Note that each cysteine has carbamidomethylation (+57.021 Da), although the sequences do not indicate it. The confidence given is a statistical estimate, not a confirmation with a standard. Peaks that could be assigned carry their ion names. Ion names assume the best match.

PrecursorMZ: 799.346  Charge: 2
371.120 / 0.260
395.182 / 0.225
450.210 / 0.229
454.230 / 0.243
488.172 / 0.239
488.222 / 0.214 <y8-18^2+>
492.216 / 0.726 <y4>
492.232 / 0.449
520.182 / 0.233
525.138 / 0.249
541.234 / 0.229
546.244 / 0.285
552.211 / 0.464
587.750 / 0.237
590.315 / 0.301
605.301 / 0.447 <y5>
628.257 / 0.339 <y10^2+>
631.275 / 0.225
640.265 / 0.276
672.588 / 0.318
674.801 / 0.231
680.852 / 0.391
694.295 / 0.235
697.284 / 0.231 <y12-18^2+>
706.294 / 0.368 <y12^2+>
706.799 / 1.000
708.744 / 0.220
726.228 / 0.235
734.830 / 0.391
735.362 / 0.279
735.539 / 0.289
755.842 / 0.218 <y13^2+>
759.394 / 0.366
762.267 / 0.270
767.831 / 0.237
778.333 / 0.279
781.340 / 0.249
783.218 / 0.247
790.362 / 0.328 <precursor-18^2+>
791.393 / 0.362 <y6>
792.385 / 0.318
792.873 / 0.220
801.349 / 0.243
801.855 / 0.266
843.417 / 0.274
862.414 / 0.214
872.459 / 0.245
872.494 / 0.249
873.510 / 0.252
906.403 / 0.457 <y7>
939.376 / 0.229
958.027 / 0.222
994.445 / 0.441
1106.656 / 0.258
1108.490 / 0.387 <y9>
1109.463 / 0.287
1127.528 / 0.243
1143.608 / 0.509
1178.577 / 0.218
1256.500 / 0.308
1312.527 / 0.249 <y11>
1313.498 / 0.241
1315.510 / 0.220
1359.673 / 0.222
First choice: SVVGM[Oxidation]DSDWLMGER (0.99)
Modified residues: oxidation on M5; Calculated monoisotopic mass: 1596.6912 Da; Cleavages seen: 9 of 13; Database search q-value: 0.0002; Measured neutral mass: 1596.677 Da; Cleavage: one end was not made by the enzyme; Residues whose order the peaks leave open: D6-S7, M11-R14

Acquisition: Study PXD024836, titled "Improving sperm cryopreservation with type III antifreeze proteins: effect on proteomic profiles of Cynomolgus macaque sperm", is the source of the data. The sample: organism: Macaca fascicularis; material: sperm. The digestion used trypsin. Data acquired on timsTOF Pro.